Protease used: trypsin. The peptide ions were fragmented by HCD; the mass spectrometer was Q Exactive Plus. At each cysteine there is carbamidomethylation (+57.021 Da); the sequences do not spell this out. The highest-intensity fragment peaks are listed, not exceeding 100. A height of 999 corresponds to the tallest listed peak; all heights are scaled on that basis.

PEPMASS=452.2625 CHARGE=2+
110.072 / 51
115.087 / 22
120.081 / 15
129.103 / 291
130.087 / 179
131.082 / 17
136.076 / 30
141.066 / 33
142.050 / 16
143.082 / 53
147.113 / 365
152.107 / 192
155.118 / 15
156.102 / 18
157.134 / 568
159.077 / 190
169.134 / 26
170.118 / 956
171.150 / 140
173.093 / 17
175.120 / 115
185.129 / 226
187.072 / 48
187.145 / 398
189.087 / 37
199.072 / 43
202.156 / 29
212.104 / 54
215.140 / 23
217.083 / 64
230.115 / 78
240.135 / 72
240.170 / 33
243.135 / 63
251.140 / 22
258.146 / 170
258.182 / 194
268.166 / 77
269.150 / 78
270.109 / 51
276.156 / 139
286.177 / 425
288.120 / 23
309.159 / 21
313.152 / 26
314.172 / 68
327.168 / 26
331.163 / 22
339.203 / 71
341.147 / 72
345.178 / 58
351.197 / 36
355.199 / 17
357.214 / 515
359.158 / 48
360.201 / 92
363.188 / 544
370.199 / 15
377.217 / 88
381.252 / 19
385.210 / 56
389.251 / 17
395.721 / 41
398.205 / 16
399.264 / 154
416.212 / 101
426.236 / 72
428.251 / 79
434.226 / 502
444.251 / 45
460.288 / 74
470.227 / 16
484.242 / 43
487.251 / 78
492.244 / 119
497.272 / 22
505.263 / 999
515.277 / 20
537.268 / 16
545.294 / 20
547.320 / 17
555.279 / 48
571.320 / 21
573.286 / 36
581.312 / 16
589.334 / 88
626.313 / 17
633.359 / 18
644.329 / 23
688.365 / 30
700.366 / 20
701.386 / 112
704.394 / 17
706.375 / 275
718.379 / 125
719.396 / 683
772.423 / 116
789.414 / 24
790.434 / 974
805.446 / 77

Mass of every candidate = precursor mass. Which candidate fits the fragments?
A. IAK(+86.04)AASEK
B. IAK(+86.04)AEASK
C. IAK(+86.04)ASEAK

Candidate A, IAK(+86.04)AASEK.

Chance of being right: 90%
Annotated peaks: 115.087 is int. AA-CO, 129.103 is y1-H2O, 130.087 is y1-NH3, 131.082 is int. AS-CO, 141.066 is int. AS-H2O, 143.082 is int. AA, 147.113 is y1, 157.134 is a2, 159.077 is int. AS, 185.129 is b2, 189.087 is int. SE-CO, 199.072 is int. SE-H2O, 212.104 is int. AAS-H2O, 217.083 is int. SE, 230.115 is int. AAS, 258.146 is y2-H2O, 258.182 is int. AK(+86.04)-CO, 270.109 is int. ASE-H2O, 276.156 is y2, 286.177 is int. AK(+86.04), 288.120 is int. ASE, 345.178 is y3-H2O, 351.197 is y6-H2O(2+), 357.214 is int. AK(+86.04)A, 359.158 is int. AASE, 360.201 is y6(2+), 363.188 is y3, 381.252 is b3-H2O, 395.721 is y7(2+), 399.264 is b3, 416.212 is y4-H2O, 428.251 is int. AK(+86.04)AA, 434.226 is y4, 487.251 is y5-H2O, 505.263 is y5, 701.386 is y6-H2O, 719.396 is y6, 772.423 is y7-H2O, 790.434 is y7